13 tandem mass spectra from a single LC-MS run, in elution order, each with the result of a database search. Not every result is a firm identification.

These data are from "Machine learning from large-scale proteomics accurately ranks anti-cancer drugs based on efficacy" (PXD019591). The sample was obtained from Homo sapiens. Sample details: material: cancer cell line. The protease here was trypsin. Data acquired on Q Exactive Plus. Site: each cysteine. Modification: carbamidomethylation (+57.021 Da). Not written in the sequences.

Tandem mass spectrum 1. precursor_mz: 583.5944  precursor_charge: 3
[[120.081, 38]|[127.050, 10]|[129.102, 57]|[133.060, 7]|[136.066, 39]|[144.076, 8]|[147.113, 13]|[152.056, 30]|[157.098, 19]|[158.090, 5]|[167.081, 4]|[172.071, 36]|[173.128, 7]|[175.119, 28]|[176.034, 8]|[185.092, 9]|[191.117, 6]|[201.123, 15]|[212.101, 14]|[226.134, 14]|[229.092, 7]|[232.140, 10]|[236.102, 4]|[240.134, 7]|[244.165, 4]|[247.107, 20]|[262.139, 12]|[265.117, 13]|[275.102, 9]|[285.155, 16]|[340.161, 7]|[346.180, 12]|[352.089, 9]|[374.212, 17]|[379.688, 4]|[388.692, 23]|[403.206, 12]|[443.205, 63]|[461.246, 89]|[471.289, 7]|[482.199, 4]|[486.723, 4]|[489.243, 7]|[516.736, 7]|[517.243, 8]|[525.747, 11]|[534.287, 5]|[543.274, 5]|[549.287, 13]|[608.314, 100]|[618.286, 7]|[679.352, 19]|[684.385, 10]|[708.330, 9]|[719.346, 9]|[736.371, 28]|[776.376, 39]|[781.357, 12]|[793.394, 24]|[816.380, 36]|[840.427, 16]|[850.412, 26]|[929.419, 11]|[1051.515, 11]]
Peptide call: GVGGNNGGN[+0.9840]GNGGGAFSQAR [35%]; or GVGGNNGGNGN[+0.9840]GGGAFSQAR [25%]; or GVGGNN[+0.9840]GGNGNGGGAFSQAR [25%]
Protein: Transcription factor Sp1 (SP1, P08047)
Fragment assignments under the best match:
* 608.314 = y5+
* 461.246 = y4+
* 129.102 = a2+
* 120.081 = immonium F
* 172.071 = internal-GN
* 175.119 = y1+
* 736.371 = y7+
* 850.412 = y9+
* 793.394 = y8+
* 157.098 = b2+
* 679.352 = y6+
* 374.212 = y3+
* 719.346 = y7-NH3+
* 144.076 = internal-GN-CO
* 229.092 = internal-NN
* 158.090 = y1-NH3+
* 482.199 = b6-NH3+

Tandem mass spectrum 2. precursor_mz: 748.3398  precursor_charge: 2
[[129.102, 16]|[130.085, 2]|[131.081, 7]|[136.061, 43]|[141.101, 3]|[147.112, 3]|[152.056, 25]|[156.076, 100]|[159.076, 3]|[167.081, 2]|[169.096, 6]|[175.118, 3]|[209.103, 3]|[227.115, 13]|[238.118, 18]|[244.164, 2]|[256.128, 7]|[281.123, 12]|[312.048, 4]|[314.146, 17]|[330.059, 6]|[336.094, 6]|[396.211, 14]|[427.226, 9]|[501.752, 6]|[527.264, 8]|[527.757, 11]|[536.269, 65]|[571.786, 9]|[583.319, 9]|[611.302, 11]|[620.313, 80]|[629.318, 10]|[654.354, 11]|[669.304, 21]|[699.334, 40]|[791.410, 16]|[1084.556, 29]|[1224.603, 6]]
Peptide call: SAPAS[+79.9663]PNHAGVLSAH [99%]
Bond coverage: 10 of 14
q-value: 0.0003
Protein: Forkhead box protein K2 (FOXK2, Q01167)
Fragment assignments:
* 156.076 = y1+
* 620.313 = y13-H3PO4++
* 536.269 = y11-H3PO4++
* 1084.556 = b12-H3PO4+
* 669.304 = y13++
* 238.118 = b3-H2O+
* 314.146 = y3+
* 791.410 = y8+
* 396.211 = y8++
* 227.115 = y2+
* 654.354 = y7+
* 427.226 = y4+
* 571.786 = y12-H3PO4++
* 583.319 = y6+
* 131.081 = a2+
* 256.128 = b3+
* 501.752 = y10++
* 336.094 = internal-PAS[+79.9663]
* 169.096 = internal-AP
* 159.076 = b2+
* 209.103 = y2-H2O+
* 141.101 = internal-AP-CO

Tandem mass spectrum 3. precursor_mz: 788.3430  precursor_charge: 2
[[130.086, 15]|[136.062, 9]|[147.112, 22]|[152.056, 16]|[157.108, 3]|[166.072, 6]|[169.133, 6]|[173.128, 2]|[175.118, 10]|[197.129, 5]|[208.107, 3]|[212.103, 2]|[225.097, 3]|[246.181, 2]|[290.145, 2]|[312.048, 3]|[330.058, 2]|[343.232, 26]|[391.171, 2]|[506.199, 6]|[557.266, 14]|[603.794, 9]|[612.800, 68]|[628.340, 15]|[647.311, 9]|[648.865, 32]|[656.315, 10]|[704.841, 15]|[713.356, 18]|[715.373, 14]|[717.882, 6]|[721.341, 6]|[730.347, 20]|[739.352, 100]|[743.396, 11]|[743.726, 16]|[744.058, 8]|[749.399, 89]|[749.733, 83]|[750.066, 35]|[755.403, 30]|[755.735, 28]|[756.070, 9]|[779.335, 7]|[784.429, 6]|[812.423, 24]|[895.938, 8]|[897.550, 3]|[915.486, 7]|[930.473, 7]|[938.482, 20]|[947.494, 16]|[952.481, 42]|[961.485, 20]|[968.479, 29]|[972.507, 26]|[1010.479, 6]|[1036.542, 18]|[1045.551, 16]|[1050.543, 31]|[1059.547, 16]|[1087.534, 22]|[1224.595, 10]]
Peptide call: S[+79.9663]PSHDGSLSPLQDR [99%]
Bond coverage: 10 of 13
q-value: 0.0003
Protein: Protein phosphatase 1 regulatory subunit 14A (PPP1R14A, Q96A00)
Fragment assignments:
* 739.352 = p-H3PO4++
* 612.800 = y11++
* 972.507 = y9+
* 1087.534 = y10+
* 628.340 = y5+
* 704.841 = y13++
* 715.373 = y6+
* 175.118 = y1+
* 1224.595 = y11+
* 656.315 = y12++
* 647.311 = y12-H2O++
* 603.794 = y11-H2O++
* 779.335 = p-H2O++
* 915.486 = y8+
* 506.199 = b5-H3PO4+
* 157.108 = y1-H2O+
* 290.145 = y2+
* 391.171 = b4-H3PO4+

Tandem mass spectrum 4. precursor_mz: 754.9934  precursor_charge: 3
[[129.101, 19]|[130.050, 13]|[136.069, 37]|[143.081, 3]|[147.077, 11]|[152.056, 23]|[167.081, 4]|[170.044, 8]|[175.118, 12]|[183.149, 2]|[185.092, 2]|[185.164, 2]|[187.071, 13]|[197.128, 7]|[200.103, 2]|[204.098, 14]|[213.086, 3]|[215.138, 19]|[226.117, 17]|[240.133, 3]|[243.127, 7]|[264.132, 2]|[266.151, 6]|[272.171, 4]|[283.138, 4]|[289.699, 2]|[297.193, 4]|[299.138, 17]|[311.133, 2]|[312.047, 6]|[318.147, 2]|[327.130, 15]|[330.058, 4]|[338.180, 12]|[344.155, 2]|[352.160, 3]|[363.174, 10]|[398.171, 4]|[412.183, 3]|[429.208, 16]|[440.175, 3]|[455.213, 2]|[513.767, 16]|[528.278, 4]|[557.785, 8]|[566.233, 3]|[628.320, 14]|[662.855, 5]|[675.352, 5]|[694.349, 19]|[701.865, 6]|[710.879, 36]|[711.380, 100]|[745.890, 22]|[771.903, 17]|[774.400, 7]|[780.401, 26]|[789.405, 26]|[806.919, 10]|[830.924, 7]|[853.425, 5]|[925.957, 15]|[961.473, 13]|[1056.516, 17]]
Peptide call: YYAQTS[+79.9663]PQGMPQHPPAPQGQ [75%]; or YYAQT[+79.9663]SPQGMPQHPPAPQGQ [15%]
These differ only in where the modification sits.
Protein: Far upstream element-binding protein 1 (FUBP1, Q96AE4)
Fragment assignments under the best match:
* 694.349 = y7+
* 299.138 = a2+
* 1056.516 = y10+
* 429.208 = y4+
* 327.130 = b2+
* 204.098 = y2+
* 130.050 = y1-NH3+
* 187.071 = y2-NH3+
* 147.077 = y1+
* 398.171 = b3+
* 412.183 = y4-NH3+

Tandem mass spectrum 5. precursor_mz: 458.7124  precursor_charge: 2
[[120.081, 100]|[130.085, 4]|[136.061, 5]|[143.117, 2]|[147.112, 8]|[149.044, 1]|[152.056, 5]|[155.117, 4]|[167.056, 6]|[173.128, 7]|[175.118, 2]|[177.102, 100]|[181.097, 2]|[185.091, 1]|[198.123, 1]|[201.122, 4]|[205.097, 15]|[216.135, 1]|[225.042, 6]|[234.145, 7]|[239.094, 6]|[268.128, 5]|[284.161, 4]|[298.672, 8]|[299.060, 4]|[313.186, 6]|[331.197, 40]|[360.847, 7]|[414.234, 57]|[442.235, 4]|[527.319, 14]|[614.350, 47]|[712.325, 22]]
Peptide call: GFSLT[+79.9663]PSK [95%]
Bond coverage: 4 of 7
Protein: Coilin (COIL, P38432)
Fragment assignments:
* 177.102 = a2+
* 120.081 = immonium F
* 414.234 = y4-H3PO4+
* 614.350 = y6-H3PO4+
* 331.197 = y3+
* 712.325 = y6+
* 205.097 = b2+
* 527.319 = y5-H3PO4+
* 147.112 = y1+
* 234.145 = y2+
* 173.128 = internal-SL-CO
* 313.186 = y3-H2O+
* 201.122 = internal-SL
* 130.085 = y1-NH3+
* 216.135 = y2-H2O+
* 185.091 = internal-PS

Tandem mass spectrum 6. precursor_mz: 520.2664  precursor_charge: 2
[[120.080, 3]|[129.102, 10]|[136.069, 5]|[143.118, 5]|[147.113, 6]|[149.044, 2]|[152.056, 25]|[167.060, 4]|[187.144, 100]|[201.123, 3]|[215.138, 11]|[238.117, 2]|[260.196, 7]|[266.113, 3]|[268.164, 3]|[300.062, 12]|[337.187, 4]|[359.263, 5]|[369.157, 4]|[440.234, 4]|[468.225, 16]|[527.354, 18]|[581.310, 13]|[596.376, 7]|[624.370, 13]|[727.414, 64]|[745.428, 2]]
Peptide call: TIMS[+79.9663]PAVLK [99%]
Bond coverage: 5 of 8
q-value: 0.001
Protein: RNA-binding protein 10 (RBM10, P98175)
Fragment assignments:
* 187.144 = a2+
* 727.414 = y7-H3PO4+
* 527.354 = y5+
* 215.138 = b2+
* 129.102 = y1-H2O+
* 596.376 = y6-H3PO4+
* 260.196 = y2+
* 147.113 = y1+
* 359.263 = y3+
* 268.164 = internal-PAV

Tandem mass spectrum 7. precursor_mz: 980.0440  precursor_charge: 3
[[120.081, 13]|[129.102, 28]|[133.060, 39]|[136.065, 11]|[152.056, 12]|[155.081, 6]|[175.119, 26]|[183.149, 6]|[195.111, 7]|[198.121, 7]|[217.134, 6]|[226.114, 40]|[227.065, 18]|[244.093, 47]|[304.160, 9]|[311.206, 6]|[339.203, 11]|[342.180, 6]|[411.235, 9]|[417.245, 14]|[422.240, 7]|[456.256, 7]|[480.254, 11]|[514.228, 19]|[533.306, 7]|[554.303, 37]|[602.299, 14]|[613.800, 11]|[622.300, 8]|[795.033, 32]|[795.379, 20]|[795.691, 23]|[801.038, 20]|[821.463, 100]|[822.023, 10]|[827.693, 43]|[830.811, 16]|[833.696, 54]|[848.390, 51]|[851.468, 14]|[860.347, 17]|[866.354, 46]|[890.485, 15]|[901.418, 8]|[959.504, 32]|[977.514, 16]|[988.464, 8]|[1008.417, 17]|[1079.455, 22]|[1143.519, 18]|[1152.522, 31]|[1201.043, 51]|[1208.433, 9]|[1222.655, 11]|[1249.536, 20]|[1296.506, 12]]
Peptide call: DQPPFGDS[+79.9663]DDS[+79.9663]VEADKSS[+79.9663]PGIHLER [75%]
Fragment assignments:
* 821.463 = y7+
* 244.093 = b2+
* 554.303 = y4+
* 175.119 = y1+
* 514.228 = internal-PPFGD
* 227.065 = b2-NH3+
* 977.514 = y9-H3PO4+
* 890.485 = y8-H3PO4+
* 602.299 = y10++
* 417.245 = y3+
* 120.081 = immonium F
* 411.235 = y7++
* 304.160 = y2+
* 988.464 = y8+
* 342.180 = internal-PPF

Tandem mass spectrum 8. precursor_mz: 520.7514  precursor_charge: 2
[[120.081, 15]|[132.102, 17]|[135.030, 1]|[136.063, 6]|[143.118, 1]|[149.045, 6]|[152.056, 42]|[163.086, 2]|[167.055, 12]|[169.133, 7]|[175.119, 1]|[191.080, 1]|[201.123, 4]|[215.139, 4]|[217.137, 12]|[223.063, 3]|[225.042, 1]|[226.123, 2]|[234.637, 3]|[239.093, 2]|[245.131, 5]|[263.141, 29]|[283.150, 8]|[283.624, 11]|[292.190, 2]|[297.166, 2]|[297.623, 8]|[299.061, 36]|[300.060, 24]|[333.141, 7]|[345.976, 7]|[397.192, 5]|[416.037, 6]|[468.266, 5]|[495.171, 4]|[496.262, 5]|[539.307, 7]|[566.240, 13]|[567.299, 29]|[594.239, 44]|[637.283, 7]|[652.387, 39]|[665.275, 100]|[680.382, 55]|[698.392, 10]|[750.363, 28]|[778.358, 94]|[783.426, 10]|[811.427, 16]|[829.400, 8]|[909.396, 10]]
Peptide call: RGS[+79.9663]NVALML [99%]
Bond coverage: 5 of 8
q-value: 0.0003
Protein: Tyrosine-protein phosphatase non-receptor type 7 (PTPN7, P35236)
Fragment assignments:
* 665.275 = b6+
* 778.358 = b7+
* 680.382 = b7-H3PO4+
* 594.239 = b5+
* 263.141 = y2+
* 567.299 = b6-H3PO4+
* 750.363 = a7+
* 132.102 = y1+
* 811.427 = b8-H3PO4+
* 566.240 = a5+
* 909.396 = b8+
* 283.150 = b3-H3PO4+
* 297.623 = b5++
* 637.283 = a6+
* 333.141 = b6++
* 397.192 = b4-H3PO4+
* 245.131 = y2-H2O+
* 496.262 = b5-H3PO4+
* 495.171 = b4+

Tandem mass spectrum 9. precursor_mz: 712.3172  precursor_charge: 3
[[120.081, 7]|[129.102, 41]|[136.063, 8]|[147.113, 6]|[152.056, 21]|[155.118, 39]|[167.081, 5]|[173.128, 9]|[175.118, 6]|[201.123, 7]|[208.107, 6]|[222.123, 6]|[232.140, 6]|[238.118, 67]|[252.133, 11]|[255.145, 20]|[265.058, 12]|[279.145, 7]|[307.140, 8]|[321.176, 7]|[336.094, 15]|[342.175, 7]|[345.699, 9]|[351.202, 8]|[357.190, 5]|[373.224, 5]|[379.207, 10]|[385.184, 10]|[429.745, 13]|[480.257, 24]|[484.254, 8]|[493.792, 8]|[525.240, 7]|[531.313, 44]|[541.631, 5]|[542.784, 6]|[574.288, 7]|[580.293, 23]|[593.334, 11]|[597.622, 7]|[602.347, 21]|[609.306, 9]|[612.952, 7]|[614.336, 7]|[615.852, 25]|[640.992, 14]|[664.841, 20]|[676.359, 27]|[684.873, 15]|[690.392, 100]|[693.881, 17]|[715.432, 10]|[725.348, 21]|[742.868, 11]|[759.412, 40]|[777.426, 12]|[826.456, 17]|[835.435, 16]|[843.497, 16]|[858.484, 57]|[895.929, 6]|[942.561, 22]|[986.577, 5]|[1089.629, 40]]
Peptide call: ISS[+79.9663]GKSS[+79.9663]PFKVS[+79.9663]PLTFGR [60%]; or ISS[+79.9663]GKS[+79.9663]SPFKVS[+79.9663]PLTFGR [25%]; or IS[+79.9663]SGKSS[+79.9663]PFKVS[+79.9663]PLTFGR [5%]
These differ only in where the modification sits.
Protein: Caveolae-associated protein 2 (CAVIN2, O95810)
Fragment assignments under the best match:
* 690.392 = y6+
* 858.484 = y8-H3PO4+
* 759.412 = y7-H3PO4+
* 615.852 = y11-H3PO4++
* 480.257 = y4+
* 664.841 = y11++
* 835.435 = y15-H3PO4++
* 429.745 = y8-H3PO4++
* 742.868 = y13-H3PO4++
* 593.334 = y5+
* 379.207 = y3+
* 173.128 = a2+
* 345.699 = y6++
* 493.792 = y9-H3PO4++
* 120.081 = immonium F
* 201.123 = b2+
* 175.118 = y1+
* 542.784 = y9++
* 232.140 = y2+
* 373.224 = internal-PFK
* 986.577 = y9-H3PO4+

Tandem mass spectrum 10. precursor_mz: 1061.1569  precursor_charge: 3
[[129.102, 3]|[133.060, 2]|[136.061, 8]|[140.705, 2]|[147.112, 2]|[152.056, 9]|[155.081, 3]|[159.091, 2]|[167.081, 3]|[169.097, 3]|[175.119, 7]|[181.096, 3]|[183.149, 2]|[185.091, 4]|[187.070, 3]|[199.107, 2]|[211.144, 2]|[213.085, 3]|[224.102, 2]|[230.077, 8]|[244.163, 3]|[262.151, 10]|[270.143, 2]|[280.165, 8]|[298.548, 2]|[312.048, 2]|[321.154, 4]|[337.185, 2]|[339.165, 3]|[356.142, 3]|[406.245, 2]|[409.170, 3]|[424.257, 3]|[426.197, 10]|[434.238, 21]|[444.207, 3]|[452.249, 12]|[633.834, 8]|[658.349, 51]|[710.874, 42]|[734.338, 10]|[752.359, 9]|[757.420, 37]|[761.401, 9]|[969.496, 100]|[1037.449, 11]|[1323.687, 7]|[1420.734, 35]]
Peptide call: EN[+0.9840]GHVT[+79.9663]ISESPEELGTPGPSLPDVPGIESR [90%]
Bond coverage: 9 of 29
Protein: Reticulon-1 (RTN1, Q16799)
Fragment assignments:
* 969.496 = y9+
* 658.349 = y6+
* 710.874 = y14++
* 757.420 = y7+
* 1420.734 = y14+
* 452.249 = internal-PGPSL
* 1037.449 = b10-H3PO4+
* 734.338 = b7-H3PO4+
* 262.151 = y2+
* 761.401 = y15++
* 633.834 = y12++
* 175.119 = y1+
* 1323.687 = y13+
* 185.091 = internal-SP
* 356.142 = internal-PEE
* 213.085 = internal-PD
* 339.165 = internal-PGPS
* 167.081 = internal-SP-H2O
* 181.096 = internal-TP-H2O
* 155.081 = internal-PG
* 183.149 = internal-LP-CO
* 199.107 = internal-TP
* 211.144 = internal-LP

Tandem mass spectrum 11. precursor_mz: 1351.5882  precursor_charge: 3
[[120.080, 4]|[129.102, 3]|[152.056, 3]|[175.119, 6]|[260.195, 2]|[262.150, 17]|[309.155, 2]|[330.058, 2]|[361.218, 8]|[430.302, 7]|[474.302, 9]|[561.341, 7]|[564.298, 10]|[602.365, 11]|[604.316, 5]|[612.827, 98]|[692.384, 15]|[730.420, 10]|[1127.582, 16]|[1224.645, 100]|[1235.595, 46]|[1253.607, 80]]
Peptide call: KFDS[+79.9663]VAFGESQSEDEQFENDLETDPPNWQQLVSR isolated at M+1 [20%]; or KFDSVAFGES[+79.9663]QSEDEQFENDLETDPPNWQQLVSR isolated at M+1 [15%]; or KFDSVAFGESQS[+79.9663]EDEQFENDLETDPPNWQQLVSR isolated at M+1 [15%]; or KFDSVAFGESQSEDEQFENDLET[+79.9663]DPPNWQQLVSR isolated at M+1 [10%]
These differ only in where the modification sits.
Fragment assignments under the best match:
* 1224.645 = y10+
* 612.827 = y10++
* 262.150 = y2+
* 602.365 = y5+
* 730.420 = y6+
* 564.298 = y9++
* 474.302 = y4+
* 361.218 = y3+
* 175.119 = y1+
* 604.316 = y10-NH3++
* 120.080 = immonium F
* 309.155 = internal-PPN

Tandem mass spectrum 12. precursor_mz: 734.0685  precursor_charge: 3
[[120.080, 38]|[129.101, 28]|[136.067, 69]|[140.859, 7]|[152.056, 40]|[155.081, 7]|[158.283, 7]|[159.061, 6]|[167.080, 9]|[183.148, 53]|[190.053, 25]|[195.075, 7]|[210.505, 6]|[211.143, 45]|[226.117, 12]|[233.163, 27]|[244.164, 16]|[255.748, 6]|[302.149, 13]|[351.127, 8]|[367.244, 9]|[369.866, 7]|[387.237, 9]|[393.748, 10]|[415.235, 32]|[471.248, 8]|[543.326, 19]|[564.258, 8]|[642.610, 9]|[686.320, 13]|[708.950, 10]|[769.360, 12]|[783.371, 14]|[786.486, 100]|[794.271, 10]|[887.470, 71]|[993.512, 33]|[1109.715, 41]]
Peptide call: FLGGQNS[+79.9663]PPLPILPFGLKPK [90%]
Bond coverage: 4 of 19
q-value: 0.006
Protein: Protein diaphanous homolog 3 (DIAPH3, Q9NSV4)
Fragment assignments:
* 786.486 = y7+
* 1109.715 = y10+
* 120.080 = immonium F
* 993.512 = b10-H3PO4+
* 415.235 = internal-LPFG
* 129.101 = y1-H2O+
* 233.163 = a2+
* 543.326 = internal-PFGLK
* 244.164 = y2+
* 783.371 = b8-H3PO4+
* 686.320 = b7-H3PO4+
* 302.149 = internal-PFG
* 393.748 = y7++
* 708.950 = y13++

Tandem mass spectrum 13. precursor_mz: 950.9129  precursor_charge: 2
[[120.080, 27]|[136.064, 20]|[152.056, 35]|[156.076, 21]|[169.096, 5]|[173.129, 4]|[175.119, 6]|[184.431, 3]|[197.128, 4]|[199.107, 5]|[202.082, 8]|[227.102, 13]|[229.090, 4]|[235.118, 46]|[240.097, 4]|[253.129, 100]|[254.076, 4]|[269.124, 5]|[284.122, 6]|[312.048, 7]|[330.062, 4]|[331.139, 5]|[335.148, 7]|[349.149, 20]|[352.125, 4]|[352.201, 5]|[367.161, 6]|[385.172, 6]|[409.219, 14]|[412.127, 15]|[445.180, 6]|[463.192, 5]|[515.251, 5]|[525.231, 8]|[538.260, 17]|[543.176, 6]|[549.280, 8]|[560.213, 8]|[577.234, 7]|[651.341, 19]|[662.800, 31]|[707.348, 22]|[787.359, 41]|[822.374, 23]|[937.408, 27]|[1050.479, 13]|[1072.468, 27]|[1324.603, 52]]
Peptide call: NSFNNPAY[+79.9663]YVLEGVPH [70%]; or NSFNNPAYY[+79.9663]VLEGVPH [25%]
These differ only in where the modification sits.
Protein: Phosphatidylinositol 3,4,5-trisphosphate 5-phosphatase 2 (INPPL1, O15357)
Fragment assignments under the best match:
* 253.129 = y2+
* 1324.603 = y11+
* 235.118 = y2-H2O+
* 662.800 = y11++
* 120.080 = immonium F
* 156.076 = y1+
* 349.149 = b3+
* 651.341 = y6+
* 538.260 = y5+
* 412.127 = internal-PAY[+79.9663]
* 409.219 = y4+
* 560.213 = b5-NH3+
* 202.082 = b2+
* 577.234 = b5+
* 445.180 = b4-H2O+
* 169.096 = internal-PA
* 463.192 = b4+
* 331.139 = b3-H2O+
* 229.090 = internal-NN
* 197.128 = internal-VP